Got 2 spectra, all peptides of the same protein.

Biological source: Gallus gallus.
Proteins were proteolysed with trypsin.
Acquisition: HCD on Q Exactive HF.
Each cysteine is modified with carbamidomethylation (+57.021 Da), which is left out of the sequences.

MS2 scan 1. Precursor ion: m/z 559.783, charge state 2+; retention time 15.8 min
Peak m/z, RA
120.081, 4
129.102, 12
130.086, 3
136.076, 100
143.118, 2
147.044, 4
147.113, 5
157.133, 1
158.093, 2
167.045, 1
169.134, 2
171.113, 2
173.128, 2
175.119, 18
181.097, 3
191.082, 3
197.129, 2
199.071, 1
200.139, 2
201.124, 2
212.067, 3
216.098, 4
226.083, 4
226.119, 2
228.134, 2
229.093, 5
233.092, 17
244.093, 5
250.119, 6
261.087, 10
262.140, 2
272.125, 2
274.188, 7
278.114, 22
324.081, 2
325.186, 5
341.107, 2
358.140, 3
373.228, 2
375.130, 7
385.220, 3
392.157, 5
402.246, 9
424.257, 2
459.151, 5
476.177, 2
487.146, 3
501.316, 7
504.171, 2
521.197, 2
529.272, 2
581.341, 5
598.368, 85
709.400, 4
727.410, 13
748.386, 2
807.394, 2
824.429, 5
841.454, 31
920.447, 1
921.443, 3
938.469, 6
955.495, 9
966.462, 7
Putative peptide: YNNEPVQVR - 0.99
Peaks accounted for: 136.08 = imm. Y | 158.09 = y1-NH3 | 169.13 = PV-CO internal | 175.12 = y1 | 197.13 = PV internal | 200.14 = VQ-CO internal | 216.10 = NE-CO internal | 226.08 = NE-H2O internal | 228.13 = VQ internal | 229.09 = NN internal | 244.09 = NE internal | 250.12 = a2 | 261.09 = b2-NH3 | 274.19 = y2 | 278.11 = b2 | 325.19 = PVQ internal | 375.13 = b3-NH3 | 385.22 = y3-NH3 | 392.16 = b3 | 402.25 = y3 | 424.26 = PVQV internal | 501.32 = y4 | 504.17 = b4-NH3 | 521.20 = b4 | 581.34 = y5-NH3 | 598.37 = y5 | 709.40 = y6-H2O | 727.41 = y6 | 824.43 = y7-NH3 | 841.45 = y7 | 938.47 = y8-NH3 | 955.50 = y8

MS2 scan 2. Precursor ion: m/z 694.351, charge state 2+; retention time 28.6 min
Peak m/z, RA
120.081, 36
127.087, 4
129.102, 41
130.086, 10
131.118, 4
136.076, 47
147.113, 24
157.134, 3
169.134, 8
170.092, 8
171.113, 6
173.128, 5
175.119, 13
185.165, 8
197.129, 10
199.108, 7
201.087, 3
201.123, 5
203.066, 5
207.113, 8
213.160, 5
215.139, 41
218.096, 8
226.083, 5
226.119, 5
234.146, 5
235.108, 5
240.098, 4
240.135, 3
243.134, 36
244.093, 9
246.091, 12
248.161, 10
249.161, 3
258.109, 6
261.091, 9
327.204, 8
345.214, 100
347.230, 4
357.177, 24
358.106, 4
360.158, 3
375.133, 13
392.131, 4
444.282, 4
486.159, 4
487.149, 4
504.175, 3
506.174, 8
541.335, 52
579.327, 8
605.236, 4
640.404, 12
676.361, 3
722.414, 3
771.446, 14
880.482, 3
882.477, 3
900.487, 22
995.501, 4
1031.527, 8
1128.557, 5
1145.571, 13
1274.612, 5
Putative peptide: IENMEMVPVPTK - 0.99
Peaks accounted for: 129.10 = y1-H2O | 130.09 = y1-NH3 | 147.11 = y1 | 169.13 = VP-CO internal | 171.11 = PT-CO internal | 197.13 = VP internal | 199.11 = PT internal | 215.14 = a2 | 218.10 = NM-CO internal | 226.08 = EN-H2O internal | 243.13 = b2 | 244.09 = EN internal | 246.09 = NM internal | 248.16 = y2 | 261.09 = ME internal | 327.20 = y3-H2O | 345.21 = y3 | 357.18 = b3 | 360.16 = EMV internal | 375.13 = ENM internal | 392.13 = MEM internal | 444.28 = y4 | 504.18 = ENME internal | 506.17 = NMEM internal | 541.34 = y5 | 640.40 = y6 | 771.45 = y7 | 882.48 = y8-H2O | 900.49 = y8 | 1031.53 = y9 | 1145.57 = y10 | 1274.61 = y11

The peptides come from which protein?
Villin-1 (VIL1, P02640).

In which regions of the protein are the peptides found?
IENMEMVPVPTK (24-35), YNNEPVQVR (470-478).

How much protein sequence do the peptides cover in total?
3%, that is 21 of 826 residues.